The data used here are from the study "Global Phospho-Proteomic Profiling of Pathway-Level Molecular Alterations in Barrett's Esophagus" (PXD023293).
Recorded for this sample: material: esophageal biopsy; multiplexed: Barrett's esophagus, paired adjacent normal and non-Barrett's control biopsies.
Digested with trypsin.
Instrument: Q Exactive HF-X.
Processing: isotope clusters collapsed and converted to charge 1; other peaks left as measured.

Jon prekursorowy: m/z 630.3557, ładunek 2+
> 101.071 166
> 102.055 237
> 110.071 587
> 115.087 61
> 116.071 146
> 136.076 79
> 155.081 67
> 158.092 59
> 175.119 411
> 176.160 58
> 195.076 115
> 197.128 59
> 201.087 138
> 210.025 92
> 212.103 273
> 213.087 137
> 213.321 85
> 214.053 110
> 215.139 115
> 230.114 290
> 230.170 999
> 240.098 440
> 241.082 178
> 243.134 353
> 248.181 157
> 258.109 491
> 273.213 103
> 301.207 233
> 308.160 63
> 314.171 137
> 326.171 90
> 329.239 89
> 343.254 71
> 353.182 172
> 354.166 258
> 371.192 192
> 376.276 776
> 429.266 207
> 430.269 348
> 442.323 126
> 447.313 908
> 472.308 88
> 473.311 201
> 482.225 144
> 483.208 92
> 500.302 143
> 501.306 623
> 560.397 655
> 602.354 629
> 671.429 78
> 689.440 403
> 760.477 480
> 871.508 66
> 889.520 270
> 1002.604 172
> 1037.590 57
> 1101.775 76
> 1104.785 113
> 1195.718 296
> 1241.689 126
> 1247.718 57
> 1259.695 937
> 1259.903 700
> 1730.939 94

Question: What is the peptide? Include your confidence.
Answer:
* QELEAELAK[+229.1629] - confident

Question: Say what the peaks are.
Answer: {"101.071": "a_1", "102.055": "immonium E", "230.114": "a_2", "230.170": "intact tag", "240.098": "b_2-H2O", "241.082": "b_2-NH3", "258.109": "b_2", "314.171": "int LEA", "353.182": "b_3-H2O", "354.166": "b_3-NH3", "371.192": "b_3", "376.276": "y_1", "447.313": "y_2", "482.225": "b_4-H2O", "483.208": "b_4-NH3", "560.397": "y_3", "671.429": "y_4-H2O", "689.440": "y_4", "760.477": "y_5", "871.508": "y_6-H2O", "889.520": "y_6", "1002.604": "y_7"}

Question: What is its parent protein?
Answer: Plectin (PLEC, Q15149), residues 1888 to 1896.